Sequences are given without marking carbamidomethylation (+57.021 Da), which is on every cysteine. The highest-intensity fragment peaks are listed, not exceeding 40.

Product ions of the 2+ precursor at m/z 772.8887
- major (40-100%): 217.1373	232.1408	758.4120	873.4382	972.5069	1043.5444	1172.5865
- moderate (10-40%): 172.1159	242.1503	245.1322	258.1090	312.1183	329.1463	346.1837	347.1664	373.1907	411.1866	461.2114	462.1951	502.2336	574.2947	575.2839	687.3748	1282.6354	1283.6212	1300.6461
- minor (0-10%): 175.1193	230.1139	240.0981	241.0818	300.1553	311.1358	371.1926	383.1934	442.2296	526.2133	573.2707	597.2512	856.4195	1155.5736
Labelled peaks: y1+ 175.1193, y2+ 232.1408, y3+ 346.1837, y4+ 461.2114, y5+ 574.2947, y6+ 687.3748, y7+ 758.4120, y8+ 873.4382, y9+ 972.5069, y10+ 1043.5444, y11+ 1172.5865, y12+ 1300.6461, b2+ 245.1322, b3+ 373.1907, b4+ 502.2336, b5+ 573.2707, y8-NH3+ 856.4195, y11-NH3+ 1155.5736, y12-H2O+ 1282.6354, y12-NH3+ 1283.6212, a2+ 217.1373, internal-QE-CO 230.1139, internal-QE-H2O 240.0981, internal-LQ 242.1503, internal-QE 258.1090, internal-EAV 300.1553, internal-QEA-H2O 311.1358, internal-QEA 329.1463, internal-LQE 371.1926, internal-LQEA 442.2296
Top candidate: MLQEAVDALLDNGR (secure, 99%)
PTMs: none; Elemental formula: C64H109N19O23S; Calculated mass: 1543.7664 Da; Precursor mass error: -2.3 ppm; Source protein: DNA-directed RNA polymerase subunit beta' (rpoC, A0A7H8UAG5); Location: 298-311; Organism: Enterobacter cloacae; Residues whose order the peaks leave open: M1-L2

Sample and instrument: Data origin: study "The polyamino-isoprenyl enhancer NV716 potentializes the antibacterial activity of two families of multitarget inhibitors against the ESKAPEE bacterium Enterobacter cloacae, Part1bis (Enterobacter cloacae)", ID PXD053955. This sample is of Enterobacter cloacae origin. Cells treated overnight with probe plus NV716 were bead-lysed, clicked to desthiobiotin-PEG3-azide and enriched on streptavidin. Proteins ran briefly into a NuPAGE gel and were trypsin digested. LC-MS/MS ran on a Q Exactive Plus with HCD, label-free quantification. Protease: trypsin. Source instrument: Q Exactive Plus. Where isotope peaks gave a fragment's charge, it was converted to its singly charged m/z.